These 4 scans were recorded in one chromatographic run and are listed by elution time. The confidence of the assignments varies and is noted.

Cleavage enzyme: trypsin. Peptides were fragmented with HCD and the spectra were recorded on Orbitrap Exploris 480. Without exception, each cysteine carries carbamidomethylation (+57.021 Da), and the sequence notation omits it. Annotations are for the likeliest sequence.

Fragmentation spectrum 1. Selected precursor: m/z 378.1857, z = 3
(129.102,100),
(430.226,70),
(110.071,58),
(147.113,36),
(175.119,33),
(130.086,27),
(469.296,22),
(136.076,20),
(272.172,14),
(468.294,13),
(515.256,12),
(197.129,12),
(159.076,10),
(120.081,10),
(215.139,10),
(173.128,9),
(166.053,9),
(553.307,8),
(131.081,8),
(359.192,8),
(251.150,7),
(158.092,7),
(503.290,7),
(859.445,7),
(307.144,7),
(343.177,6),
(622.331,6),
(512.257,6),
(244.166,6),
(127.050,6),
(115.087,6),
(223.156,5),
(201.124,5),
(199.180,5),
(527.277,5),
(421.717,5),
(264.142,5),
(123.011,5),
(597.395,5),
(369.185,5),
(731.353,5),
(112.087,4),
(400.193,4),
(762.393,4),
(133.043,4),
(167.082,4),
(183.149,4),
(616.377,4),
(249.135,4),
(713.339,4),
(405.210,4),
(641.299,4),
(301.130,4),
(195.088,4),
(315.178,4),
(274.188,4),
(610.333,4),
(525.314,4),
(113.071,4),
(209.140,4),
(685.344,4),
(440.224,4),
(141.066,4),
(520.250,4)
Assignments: {"112.09": "R-NH3 immonium", "129.10": "y1-H2O", "130.09": "y1-NH3", "131.08": "a2", "133.04": "C(cam) immonium", "141.07": "b2-H2O", "147.11": "y1", "159.08": "b2", "307.14": "y2", "421.72": "y7-NH3 2+", "430.23": "y7 2+", "440.22": "internal PGRE", "553.31": "internal PGREI", "713.34": "internal PGREIC", "762.39": "y6", "859.45": "y7"}
Putative IDs:
1. TGDPGREICK: high, 85%
2. other: very low, 15%
Calculated monoisotopic mass: 1131.5343 Da
Neutral mass: 1131.535 Da

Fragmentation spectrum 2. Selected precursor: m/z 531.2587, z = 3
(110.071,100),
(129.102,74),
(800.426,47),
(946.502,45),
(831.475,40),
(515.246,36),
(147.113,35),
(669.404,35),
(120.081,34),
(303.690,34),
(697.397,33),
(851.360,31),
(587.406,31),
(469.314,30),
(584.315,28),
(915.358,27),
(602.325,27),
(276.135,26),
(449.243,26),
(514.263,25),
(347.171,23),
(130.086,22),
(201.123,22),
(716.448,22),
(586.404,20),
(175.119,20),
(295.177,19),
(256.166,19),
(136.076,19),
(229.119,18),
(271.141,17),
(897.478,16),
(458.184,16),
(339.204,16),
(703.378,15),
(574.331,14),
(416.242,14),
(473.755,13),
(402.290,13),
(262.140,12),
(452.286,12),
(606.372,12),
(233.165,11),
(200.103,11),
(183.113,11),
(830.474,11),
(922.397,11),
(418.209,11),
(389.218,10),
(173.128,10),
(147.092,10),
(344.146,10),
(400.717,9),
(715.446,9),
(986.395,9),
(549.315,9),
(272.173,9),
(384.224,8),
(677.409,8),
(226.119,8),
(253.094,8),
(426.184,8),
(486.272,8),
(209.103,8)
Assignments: {"110.07": "H immonium", "129.10": "y1-H2O", "130.09": "y1-NH3", "136.08": "Y immonium", "147.11": "y1", "226.12": "b3-NH3", "262.14": "y2", "295.18": "b6-NH3 2+", "303.69": "b6 2+", "426.18": "y7-CH4SO 2+", "452.29": "b5-NH3", "458.18": "y7 2+", "469.31": "b5", "606.37": "b6", "677.41": "b7", "851.36": "y7-CH4SO", "915.36": "y7", "922.40": "y8-CH4SO", "986.40": "y8"}
Putative IDs:
1. KGGLLHAPDM[+15.9949]YMDK: low, 60%
2. KGGLLHAPDMYM[+15.9949]DK: very low, 30%
These differ only in where the modification sits.
Neutral mass: 1590.754 Da

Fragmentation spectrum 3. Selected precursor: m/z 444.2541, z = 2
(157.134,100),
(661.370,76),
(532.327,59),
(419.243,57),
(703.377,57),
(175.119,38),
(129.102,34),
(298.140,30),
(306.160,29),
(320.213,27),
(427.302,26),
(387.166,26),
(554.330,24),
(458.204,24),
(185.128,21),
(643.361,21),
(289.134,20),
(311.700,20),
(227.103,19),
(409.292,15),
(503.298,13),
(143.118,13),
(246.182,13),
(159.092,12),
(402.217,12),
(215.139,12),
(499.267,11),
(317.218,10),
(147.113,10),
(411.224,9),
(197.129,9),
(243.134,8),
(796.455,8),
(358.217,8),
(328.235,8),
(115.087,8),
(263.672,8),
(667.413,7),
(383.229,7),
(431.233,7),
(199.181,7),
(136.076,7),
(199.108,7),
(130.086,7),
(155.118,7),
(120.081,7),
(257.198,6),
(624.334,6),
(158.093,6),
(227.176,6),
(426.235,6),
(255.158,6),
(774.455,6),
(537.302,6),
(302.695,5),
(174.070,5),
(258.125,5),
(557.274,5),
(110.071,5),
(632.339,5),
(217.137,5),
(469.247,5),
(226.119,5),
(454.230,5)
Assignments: {"129.10": "y1-H2O", "130.09": "y1-NH3", "147.11": "y1", "157.13": "a2", "159.09": "W immonium", "185.13": "b2", "246.18": "y2", "317.22": "y3", "387.17": "internal AEW", "458.20": "internal AEWA", "503.30": "y4", "632.34": "y5", "703.38": "y6"}
Putative IDs:
1. AIAEWAVK: high, 95%
Calculated monoisotopic mass: 886.4913 Da
Neutral mass: 886.494 Da

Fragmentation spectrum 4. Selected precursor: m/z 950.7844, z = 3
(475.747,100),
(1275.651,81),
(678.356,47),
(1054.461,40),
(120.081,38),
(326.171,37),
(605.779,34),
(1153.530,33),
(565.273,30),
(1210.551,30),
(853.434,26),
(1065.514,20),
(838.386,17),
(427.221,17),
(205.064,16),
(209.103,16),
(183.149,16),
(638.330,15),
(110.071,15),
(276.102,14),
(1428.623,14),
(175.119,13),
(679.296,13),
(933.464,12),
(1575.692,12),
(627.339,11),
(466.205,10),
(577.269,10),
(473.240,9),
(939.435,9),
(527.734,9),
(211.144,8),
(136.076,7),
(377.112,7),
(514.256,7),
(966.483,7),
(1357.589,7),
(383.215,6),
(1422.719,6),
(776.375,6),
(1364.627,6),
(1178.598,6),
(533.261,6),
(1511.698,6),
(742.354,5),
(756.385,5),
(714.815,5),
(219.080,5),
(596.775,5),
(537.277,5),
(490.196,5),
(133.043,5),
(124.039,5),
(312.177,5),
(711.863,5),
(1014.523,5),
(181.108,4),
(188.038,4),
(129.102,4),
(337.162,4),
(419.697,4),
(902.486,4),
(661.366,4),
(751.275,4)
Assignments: {"110.07": "H immonium", "120.08": "F immonium", "133.04": "C(cam) immonium", "175.12": "y1", "181.11": "a2", "183.15": "internal PL-CO", "205.06": "internal GM[+15.9949]", "209.10": "b2", "211.14": "internal PL", "219.08": "internal M[+15.9949]A", "276.10": "internal GM[+15.9949]A", "312.18": "y2", "326.17": "internal PLD", "337.16": "b4", "377.11": "internal CTD", "383.22": "y3", "419.70": "b8 2+", "427.22": "y7 2+", "466.21": "b5", "473.24": "internal FPLD", "475.75": "y8 2+", "490.20": "internal ICTD", "514.26": "y4", "527.73": "b10 2+", "533.26": "y9 2+", "537.28": "a6", "565.27": "b6", "577.27": "b11 2+", "596.78": "b12-H2O 2+", "605.78": "b12 2+", "627.34": "y5", "638.33": "y11 2+", "678.36": "b7", "679.30": "b13 2+", "711.86": "y12 2+", "714.82": "b14 2+", "756.39": "y6", "838.39": "b8", "853.43": "y7", "933.46": "y8-NH3", "939.44": "b9", "1054.46": "b10", "1065.51": "y9", "1153.53": "b11", "1178.60": "y10", "1210.55": "b12", "1275.65": "y11", "1357.59": "b13", "1364.63": "b14-CH4SO", "1422.72": "y12", "1428.62": "b14", "1511.70": "b15-CH4SO", "1575.69": "b15"}
Putative IDs:
1. HAGAEVICTDVGM[+15.9949]AFPLDPPELMAHR: very high, 99%
Calculated monoisotopic mass: 2849.3299 Da
Neutral mass: 2849.331 Da